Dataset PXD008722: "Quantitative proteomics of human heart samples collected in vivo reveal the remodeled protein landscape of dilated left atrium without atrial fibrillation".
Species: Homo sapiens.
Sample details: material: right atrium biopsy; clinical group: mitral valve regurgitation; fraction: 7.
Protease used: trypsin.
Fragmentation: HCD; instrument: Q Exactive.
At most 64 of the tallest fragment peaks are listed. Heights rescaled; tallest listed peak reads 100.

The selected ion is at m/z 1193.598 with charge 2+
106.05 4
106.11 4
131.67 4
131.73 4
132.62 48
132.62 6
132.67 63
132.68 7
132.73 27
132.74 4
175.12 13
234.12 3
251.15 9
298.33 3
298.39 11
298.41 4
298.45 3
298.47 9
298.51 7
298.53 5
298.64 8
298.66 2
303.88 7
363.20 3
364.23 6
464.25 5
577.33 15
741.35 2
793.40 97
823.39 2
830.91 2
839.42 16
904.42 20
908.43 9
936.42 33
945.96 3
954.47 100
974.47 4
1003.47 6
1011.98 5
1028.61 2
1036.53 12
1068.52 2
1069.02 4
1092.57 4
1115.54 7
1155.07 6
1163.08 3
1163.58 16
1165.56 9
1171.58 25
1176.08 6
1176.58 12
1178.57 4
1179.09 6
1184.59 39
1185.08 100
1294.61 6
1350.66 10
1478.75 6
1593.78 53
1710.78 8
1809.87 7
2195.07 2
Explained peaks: y1 +R 175.12, y3 +ST 363.20, y4 +T 464.25, y5 +I 577.33, y7 +SE 793.40, y8 +D 908.43, y9 +K 1036.53, y10 +E 1165.56, y11 +E 1294.61, y14²⁺ +NLR 839.42, y16²⁺ +TE 954.47, y17²⁺ +D 1011.98, y18²⁺ +I 1068.52, b2 +LH 251.15, b3 +I 364.23, b7 823.39, b9 +LR 1092.57, b11 +EE 1350.66, b12 +K 1478.75, b13 +D 1593.78, b15 +SE 1809.87, y14-NH3²⁺ 830.91, y16-NH3²⁺ 945.96, y17-NH3²⁺ 1003.47, precursor-H2O²⁺ 1184.59, precursor-NH3²⁺ 1185.08, y18²⁺ M+1 1069.02
Putative IDs:
1) LHIDTENLREEKDSEITSTR (prob. 99%)
Molecular formula: C98H164N30O39 | Explained intensity: 58% | Backbone bonds with an ion: 14 of 19 | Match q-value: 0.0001 | Precursor neutral mass: 2385.181 Da | Order not shown by the fragments: L1-H2, T5-E6, L8-R9, S14-E15, S18-T19